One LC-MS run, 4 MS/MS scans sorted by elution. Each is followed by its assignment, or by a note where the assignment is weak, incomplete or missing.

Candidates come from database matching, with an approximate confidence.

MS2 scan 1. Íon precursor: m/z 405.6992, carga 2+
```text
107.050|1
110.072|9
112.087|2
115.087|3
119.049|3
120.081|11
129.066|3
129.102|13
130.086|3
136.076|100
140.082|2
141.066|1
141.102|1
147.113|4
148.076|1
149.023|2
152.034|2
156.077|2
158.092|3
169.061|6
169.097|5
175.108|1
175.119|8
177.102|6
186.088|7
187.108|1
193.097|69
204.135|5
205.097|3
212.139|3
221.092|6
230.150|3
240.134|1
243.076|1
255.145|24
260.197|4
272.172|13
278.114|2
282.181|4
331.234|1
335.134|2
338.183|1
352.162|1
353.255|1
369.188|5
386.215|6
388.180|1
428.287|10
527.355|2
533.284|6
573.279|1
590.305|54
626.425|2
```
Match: GYGFNPR
Reliability: 0.98
PTMs: none; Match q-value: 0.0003; Protein match: Apolipoprotein B (APOB, A0A3Q2HRX3); Observed mass: 809.384 Da
Peaks accounted for: immonium Y 136.076; a(2) 193.097; y(5) 590.305; y(2)-NH3 255.145; y(2) 272.172; immonium F 120.081; y(1) 175.119; b(2) 221.092; y(4) 533.284; y(3) 386.215; int GF-CO 177.102; y(3)-NH3 369.188; y(1)-NH3 158.092; int GF 205.097; b(3) 278.114; immonium R-NH3 112.087; y(5)-NH3 573.279

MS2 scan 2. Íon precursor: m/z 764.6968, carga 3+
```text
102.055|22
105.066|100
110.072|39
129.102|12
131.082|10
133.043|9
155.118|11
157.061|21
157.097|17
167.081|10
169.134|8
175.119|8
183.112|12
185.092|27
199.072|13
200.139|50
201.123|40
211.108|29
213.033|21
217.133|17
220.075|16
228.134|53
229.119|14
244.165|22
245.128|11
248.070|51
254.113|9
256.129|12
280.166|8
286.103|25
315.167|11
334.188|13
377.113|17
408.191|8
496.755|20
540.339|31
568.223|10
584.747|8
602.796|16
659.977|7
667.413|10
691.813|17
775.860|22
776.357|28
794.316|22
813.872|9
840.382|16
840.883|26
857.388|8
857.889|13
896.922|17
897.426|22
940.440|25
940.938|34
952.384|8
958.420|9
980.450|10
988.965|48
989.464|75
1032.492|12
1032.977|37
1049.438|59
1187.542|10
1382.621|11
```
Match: unassigned
Observed mass: 2291.069 Da

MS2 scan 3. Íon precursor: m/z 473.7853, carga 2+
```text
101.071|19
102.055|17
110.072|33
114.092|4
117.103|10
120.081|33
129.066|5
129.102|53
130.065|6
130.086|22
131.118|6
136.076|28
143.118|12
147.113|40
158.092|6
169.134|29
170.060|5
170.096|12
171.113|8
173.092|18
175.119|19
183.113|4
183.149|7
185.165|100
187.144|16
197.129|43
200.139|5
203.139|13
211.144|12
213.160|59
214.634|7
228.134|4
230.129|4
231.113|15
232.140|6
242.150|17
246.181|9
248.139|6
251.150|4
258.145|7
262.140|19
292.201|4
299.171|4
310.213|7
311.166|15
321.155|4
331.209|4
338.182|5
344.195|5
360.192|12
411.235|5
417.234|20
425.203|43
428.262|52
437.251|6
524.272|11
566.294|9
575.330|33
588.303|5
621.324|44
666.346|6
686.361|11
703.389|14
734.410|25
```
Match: IVLPVYDK
Reliability: 0.99
PTMs: none; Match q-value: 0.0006; Protein match: Apolipoprotein B (APOB, A0A3Q2HRX3); Observed mass: 945.556 Da
Peaks accounted for: a(2) 185.165; b(2) 213.160; y(1)-H2O 129.102; y(5) 621.324; y(3) 425.203; y(1) 147.113; immonium Y 136.076; y(6) 734.410; y(1)-NH3 130.086; y(2) 262.140; y(5)(2+) 311.166; int PVY 360.192; y(4) 524.272; int VLP 310.213

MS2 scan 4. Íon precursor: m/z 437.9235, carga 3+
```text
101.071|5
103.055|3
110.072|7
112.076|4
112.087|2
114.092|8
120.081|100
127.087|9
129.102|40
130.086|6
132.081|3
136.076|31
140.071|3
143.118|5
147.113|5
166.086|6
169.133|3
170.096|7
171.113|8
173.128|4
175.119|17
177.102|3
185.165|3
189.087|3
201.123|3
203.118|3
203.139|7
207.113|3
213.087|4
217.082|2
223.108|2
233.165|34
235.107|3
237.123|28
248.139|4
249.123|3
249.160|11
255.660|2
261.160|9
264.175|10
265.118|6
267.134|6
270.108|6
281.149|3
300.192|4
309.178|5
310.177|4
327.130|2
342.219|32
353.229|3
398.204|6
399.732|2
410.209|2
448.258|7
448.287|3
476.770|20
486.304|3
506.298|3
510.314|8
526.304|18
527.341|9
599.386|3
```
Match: FLVGPD[Carbamidomethyl]RVPVR
Reliability: 0.45
Observed mass: 1310.749 Da
Peaks accounted for: immonium F 120.081; a(2) 233.165; b(3)-H2O 342.219; y(8)(2+) 476.770; y(9)(2+) 526.304; y(1) 175.119; b(2) 261.160; y(7)(2+) 448.258; int PD[Carbamidomethyl] 270.108; y(3)-H2O 353.229; int GPD[Carbamidomethyl] 327.130; y(6)(2+) 399.732; immonium R-NH3 112.087

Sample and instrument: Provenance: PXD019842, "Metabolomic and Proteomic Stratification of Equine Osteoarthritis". The biological source of the sample is Equus caballus. Synovial fluid from horses with varying osteoarthritis severity was analysed by label-free proteomics, both native and after ProteoMiner depletion. The study aims to find protein markers that stratify osteoarthritis severity. Conditions of this sample: material: synovial fluid; extract: ProteoMiner depleted. The digesting enzyme was trypsin. The spectra were recorded on Q Exactive.